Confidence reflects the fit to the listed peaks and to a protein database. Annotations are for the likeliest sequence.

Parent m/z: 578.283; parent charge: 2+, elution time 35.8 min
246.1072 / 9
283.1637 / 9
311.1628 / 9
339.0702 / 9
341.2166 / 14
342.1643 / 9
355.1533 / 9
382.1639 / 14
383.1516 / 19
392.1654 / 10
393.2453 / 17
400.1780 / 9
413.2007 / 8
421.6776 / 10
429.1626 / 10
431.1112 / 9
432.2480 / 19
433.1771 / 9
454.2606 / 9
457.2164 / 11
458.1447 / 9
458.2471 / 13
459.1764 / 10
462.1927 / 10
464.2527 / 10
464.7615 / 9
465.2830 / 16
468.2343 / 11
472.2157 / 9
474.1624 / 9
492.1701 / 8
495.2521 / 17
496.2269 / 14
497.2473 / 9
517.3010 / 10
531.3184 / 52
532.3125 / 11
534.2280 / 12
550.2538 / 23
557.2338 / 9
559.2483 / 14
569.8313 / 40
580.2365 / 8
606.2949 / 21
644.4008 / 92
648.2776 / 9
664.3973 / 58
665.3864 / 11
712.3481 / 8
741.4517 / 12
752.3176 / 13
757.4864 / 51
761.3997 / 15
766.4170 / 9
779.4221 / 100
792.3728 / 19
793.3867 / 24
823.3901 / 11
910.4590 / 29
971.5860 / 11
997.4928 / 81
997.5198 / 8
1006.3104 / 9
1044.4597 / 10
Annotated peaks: 246.11 (b3) | 393.25 (y3) | 474.16 (b5-H2O) | 492.17 (b5) | 664.40 (y6) | 779.42 (y7) | 910.46 (y8) | 997.49 (y9)
Best hit: SASMDSLAFVK
Confidence: very high, 99%
Calculated monoisotopic mass: 1154.5642 Da | Matched intensity: 27% | Cleavages seen: 5 of 10 | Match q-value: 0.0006 | Residues whose order the peaks leave open: S1-A2, S6-A8, F9-K11

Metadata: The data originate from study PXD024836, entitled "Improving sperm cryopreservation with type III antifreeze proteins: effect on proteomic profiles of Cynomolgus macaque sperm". The protein sample was treated with trypsin for digestion. Instrument of acquisition: timsTOF Pro.